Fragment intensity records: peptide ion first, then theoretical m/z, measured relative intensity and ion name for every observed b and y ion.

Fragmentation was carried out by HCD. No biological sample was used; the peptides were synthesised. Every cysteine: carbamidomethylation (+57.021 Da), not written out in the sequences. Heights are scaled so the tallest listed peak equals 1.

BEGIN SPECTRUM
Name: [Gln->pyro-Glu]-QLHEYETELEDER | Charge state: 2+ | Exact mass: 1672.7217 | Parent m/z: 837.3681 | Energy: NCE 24
peak,Mass,I,label
1,175.119,0.110,y1
2,304.162,0.830,y2
3,362.182,0.710,b3
4,419.188,0.150,y3
5,491.225,1.000,b4
6,548.231,0.150,y4
7,654.288,0.410,b5
8,661.315,0.250,y5
9,725.310,0.560,y11^2
10,783.331,0.410,b6
11,790.358,0.180,y6
12,884.378,0.090,b7
13,891.405,0.480,y7
14,1013.421,0.150,b8
15,1020.448,0.450,y8
16,1126.505,0.090,b9
17,1183.511,0.640,y9
18,1255.548,0.070,b10
19,1312.554,0.330,y10
20,1370.575,0.270,b11
21,1499.617,0.030,b12
END SPECTRUM

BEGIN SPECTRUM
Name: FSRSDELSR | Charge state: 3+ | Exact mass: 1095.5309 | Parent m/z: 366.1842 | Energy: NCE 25
peak,Mass,I,label
1,175.119,0.030,y1
2,262.151,0.150,y2
3,297.138,0.020,b5^2
4,361.659,0.010,b6^2
5,375.235,0.110,y3
6,431.723,0.080,y7^2
7,475.239,1.000,y8^2
8,504.278,0.040,y4
9,593.268,0.050,b5
10,706.337,0.020,y6
11,722.310,0.070,b6
END SPECTRUM

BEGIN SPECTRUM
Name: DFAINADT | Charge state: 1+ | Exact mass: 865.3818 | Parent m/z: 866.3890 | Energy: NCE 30
peak,Mass,I,label
1,263.103,0.180,b2
2,334.140,1.000,b3
3,420.173,0.220,y4
4,447.224,0.330,b4
5,533.257,0.120,y5
6,561.267,0.110,b5
7,604.294,0.100,y6
8,632.304,0.440,b6
9,747.331,0.090,b7
END SPECTRUM

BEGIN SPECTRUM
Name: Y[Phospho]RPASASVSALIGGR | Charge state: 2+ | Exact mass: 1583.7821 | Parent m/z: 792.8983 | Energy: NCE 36
peak,Mass,I,label
1,175.119,0.310,y1
2,289.162,0.240,y3
3,400.138,0.440,b2
4,402.246,0.130,y4
5,515.330,0.060,y5
6,586.367,0.070,y6
7,593.333,0.120,y13^2
8,671.383,0.060,y14^2
9,673.399,0.220,y7
10,726.297,0.040,b6
11,772.468,0.060,y8
12,859.500,0.210,y9
13,930.537,0.150,y10
14,1017.569,0.300,y11
15,1070.467,0.120,b10
16,1088.606,0.150,y12
17,1183.551,0.270,b11
18,1185.659,1.000,y13
19,1296.635,0.140,b12
END SPECTRUM

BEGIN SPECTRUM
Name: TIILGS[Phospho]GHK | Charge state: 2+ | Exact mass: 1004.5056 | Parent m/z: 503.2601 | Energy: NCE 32
peak,Mass,I,label
1,147.113,0.240,y1
2,215.139,1.000,b2
3,284.172,0.060,y2
4,328.223,0.240,b3
5,341.193,0.080,y3
6,396.194,0.080,y7^2
7,565.213,0.120,y5
8,678.297,0.370,y6
9,791.381,0.500,y7
END SPECTRUM

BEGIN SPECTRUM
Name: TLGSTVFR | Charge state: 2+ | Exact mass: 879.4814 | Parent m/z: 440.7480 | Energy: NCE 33
peak,Mass,I,label
1,175.119,0.060,y1
2,215.139,0.080,b2
3,272.160,0.010,b3
4,322.187,0.020,y2
5,421.256,0.030,y3
6,522.303,0.050,y4
7,609.336,0.080,y5
8,666.357,1.000,y6
9,779.441,0.040,y7
END SPECTRUM

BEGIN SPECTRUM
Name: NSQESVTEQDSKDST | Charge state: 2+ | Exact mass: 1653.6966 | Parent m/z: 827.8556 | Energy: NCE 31
peak,Mass,I,label
1,202.082,0.270,b2
2,330.141,0.530,b3
3,450.219,0.370,y4
4,459.183,0.480,b4
5,537.251,0.350,y5
6,546.215,0.200,b5
7,652.278,0.400,y6
8,780.337,0.370,y7
9,909.380,0.400,y8
10,1010.427,1.000,y9
11,1109.496,0.400,y10
12,1196.528,0.660,y11
13,1325.570,0.310,y12
END SPECTRUM

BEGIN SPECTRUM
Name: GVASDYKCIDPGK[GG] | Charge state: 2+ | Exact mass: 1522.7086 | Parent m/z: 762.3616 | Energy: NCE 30
peak,Mass,I,label
1,157.097,0.090,b2
2,228.134,0.050,b3
3,261.156,0.190,y1
4,315.166,0.020,b4
5,318.177,0.150,y2
6,415.230,1.000,y3
7,430.193,0.020,b5
8,530.257,0.090,y4
9,593.257,0.050,b6
10,643.341,0.010,y5
11,648.798,0.030,y10^2
12,684.317,0.030,y11^2
13,721.352,0.030,b7
14,733.851,0.030,y12^2
15,803.372,0.030,y6
16,881.382,0.060,b8
17,931.467,0.050,y7
18,994.466,0.090,b9
19,1094.530,0.050,y8
20,1109.493,0.490,b10
21,1209.557,0.040,y9
22,1263.567,0.040,b12
23,1296.589,0.040,y10
24,1367.626,0.030,y11
END SPECTRUM

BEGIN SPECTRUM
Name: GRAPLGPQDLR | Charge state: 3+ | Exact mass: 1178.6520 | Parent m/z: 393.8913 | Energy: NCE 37
peak,Mass,I,label
1,175.119,0.240,y1
2,191.614,0.020,b4^2
3,214.130,0.210,b2
4,285.167,0.610,b3
5,288.203,1.000,y2
6,314.674,0.090,y5^2
7,382.220,0.060,b4
8,403.230,0.160,y3
9,495.304,0.090,b5
10,531.289,0.260,y4
11,552.325,0.340,b6
12,628.341,0.130,y5
13,685.363,0.110,y6
END SPECTRUM

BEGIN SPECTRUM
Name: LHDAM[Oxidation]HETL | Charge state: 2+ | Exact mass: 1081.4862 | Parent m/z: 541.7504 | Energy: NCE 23
peak,Mass,I,label
1,132.102,0.030,y1
2,233.150,0.170,y2
3,251.150,0.620,b2
4,361.158,0.060,b6^2
5,362.192,0.050,y3
6,366.177,0.090,b3
7,416.679,0.030,y7^2
8,425.679,0.660,b7^2
9,437.214,0.020,b4
10,476.203,1.000,b8^2
11,485.208,0.720,y8^2
12,499.251,0.060,y4
13,584.250,0.080,b5
14,646.286,0.020,y5
15,717.324,0.090,y6
16,721.309,0.130,b6
17,832.351,0.650,y7
18,850.351,0.190,b7
19,969.409,0.020,y8
END SPECTRUM

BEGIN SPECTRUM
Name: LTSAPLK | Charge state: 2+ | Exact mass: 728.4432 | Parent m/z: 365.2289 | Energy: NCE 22
peak,Mass,I,label
1,147.113,0.060,y1
2,215.139,0.290,b2
3,260.197,0.020,y2
4,308.687,0.020,y6^2
5,357.250,0.250,y3
6,428.287,0.070,y4
7,515.319,1.000,y5
8,616.366,0.730,y6
END SPECTRUM

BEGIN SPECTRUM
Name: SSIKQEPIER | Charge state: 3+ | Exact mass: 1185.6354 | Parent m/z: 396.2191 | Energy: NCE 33
peak,Mass,I,label
1,175.071,0.220,b2
2,175.119,0.540,y1
3,257.653,0.320,y4^2
4,288.155,0.010,b3
5,304.162,0.550,y2
6,386.203,0.070,y6^2
7,416.250,0.050,b4
8,417.246,0.520,y3
9,442.248,0.050,b8^2
10,450.251,0.200,y7^2
11,506.793,0.020,y8^2
12,514.298,1.000,y4
13,544.309,0.180,b5
14,550.309,0.020,y9^2
15,643.341,0.190,y5
16,673.352,0.130,b6
17,771.400,0.400,y6
18,899.495,0.070,y7
END SPECTRUM

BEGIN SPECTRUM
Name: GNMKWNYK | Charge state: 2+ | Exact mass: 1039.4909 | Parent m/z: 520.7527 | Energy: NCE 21
peak,Mass,I,label
1,147.113,0.430,y1
2,172.072,0.520,b2
3,303.112,0.210,b3
4,310.176,0.220,y2
5,366.168,0.020,b6^2
6,369.700,0.050,y5^2
7,424.219,0.180,y3
8,431.207,0.090,b4
9,435.221,0.690,y6^2
10,492.242,0.260,y7^2
11,610.298,1.000,y4
12,617.286,0.110,b5
13,731.329,0.200,b6
14,738.393,0.560,y5
15,869.434,0.340,y6
16,894.393,0.350,b7
END SPECTRUM